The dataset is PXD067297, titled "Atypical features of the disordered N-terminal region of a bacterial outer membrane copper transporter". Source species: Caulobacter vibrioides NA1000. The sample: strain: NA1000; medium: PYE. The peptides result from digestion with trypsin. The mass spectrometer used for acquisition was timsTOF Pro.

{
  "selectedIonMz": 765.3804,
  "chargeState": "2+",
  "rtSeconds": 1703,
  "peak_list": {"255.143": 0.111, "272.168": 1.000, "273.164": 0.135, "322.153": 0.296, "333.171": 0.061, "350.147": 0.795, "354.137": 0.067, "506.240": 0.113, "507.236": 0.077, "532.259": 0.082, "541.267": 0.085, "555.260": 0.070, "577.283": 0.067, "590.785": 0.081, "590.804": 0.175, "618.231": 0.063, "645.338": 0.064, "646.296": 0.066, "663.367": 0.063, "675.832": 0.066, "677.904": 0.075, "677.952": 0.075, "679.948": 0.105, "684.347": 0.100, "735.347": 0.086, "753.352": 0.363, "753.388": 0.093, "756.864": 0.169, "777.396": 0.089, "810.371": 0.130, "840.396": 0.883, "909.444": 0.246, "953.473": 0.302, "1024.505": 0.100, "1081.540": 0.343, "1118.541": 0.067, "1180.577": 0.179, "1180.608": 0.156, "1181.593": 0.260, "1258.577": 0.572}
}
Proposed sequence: YWVGALSGAHTDPR
Estimated confidence: 99%
Modifications: none
Formula: C69H100N20O20
Monoisotopic mass: 1528.7423 Da
Backbone bonds with an ion: 7 of 13
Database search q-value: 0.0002
Source protein: Peptidase, M16 family (CCNA_02721, A0A0H3CCX1)
Protein positions: 916-929
Organism: Caulobacter vibrioides
Peptide ends: one end was not made by the enzyme
What each peak is:
272.17,y2
840.40,y8
350.15,b2
1258.58,b12
753.35,y7
1081.54,y11
953.47,y9
322.15,a2
590.80,y12++
756.86,parent-NH3++
1180.61,y12
506.24,b4
255.14,y2-NH3
1024.51,y10
777.40,b7
735.35,y7-H2O
541.27,y11++
532.26,y11-H2O++
354.14,internal-HTD
577.28,b5